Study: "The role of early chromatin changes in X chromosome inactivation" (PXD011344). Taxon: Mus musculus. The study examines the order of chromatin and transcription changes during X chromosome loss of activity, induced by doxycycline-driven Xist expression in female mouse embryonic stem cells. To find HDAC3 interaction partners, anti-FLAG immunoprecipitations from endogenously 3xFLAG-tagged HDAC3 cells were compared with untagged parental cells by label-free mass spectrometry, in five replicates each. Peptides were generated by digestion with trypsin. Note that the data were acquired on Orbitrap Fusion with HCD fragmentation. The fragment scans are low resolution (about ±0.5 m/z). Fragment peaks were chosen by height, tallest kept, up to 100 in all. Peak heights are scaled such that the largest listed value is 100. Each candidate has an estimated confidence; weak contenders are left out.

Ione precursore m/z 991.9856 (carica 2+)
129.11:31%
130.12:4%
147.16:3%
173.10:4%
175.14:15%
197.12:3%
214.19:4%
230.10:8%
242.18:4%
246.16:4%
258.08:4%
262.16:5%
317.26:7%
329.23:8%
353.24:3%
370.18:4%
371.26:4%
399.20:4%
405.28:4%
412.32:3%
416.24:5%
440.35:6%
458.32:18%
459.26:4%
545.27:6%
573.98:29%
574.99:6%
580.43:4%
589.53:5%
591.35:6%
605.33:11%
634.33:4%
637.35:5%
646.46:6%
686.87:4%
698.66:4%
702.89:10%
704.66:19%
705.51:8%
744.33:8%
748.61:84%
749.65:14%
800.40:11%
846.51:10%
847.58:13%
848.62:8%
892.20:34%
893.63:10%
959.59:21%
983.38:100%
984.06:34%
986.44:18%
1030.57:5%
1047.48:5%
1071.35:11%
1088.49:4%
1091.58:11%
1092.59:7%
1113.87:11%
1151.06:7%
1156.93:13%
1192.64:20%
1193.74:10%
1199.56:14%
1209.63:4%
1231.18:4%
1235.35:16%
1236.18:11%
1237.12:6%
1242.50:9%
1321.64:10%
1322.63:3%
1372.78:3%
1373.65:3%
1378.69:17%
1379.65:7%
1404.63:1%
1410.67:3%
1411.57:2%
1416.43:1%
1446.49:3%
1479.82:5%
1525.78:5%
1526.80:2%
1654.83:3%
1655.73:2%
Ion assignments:
ion	m/z
y_1 +R	175.14
y_2 +A	246.16
y_3 +A	317.26
y_4 +V	416.24
y_5 +E	545.27
y_6 +T	646.46
y_10	1091.58
y_11 +T	1192.64
y_12 +E	1321.64
y_13 +G	1378.69
y_14 +F	1525.78
y_15 +E	1654.83
y_16^2+ +K	892.20
b_3 +SLK	329.23
b_4 +E	458.32
b_5 +F	605.33
b_11	1209.63
y_4-17	399.20
b_4-18	440.35
a_2	173.10
a_6	634.33
a_13	1410.67
precursor-18^2+	983.38
b_4 isotope	459.26
y_10 isotope	1092.59
y_11 isotope	1193.74
y_12 isotope	1322.63
y_13 isotope	1379.65
y_14 isotope	1526.80
y_15 isotope	1655.73
Rank 1: SLKEFGETTSEQTEVAAR - 99%
Chemical formula: C83H135N23O33
Calculated monoisotopic mass: 1981.9593 Da
Explained intensity: 38%
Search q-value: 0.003
Source protein: Supervillin (Svil, Q8K4L3)
Protein's organism: Mus musculus
Precursor neutral mass: 1981.957 Da
Termini: one end was not made by the enzyme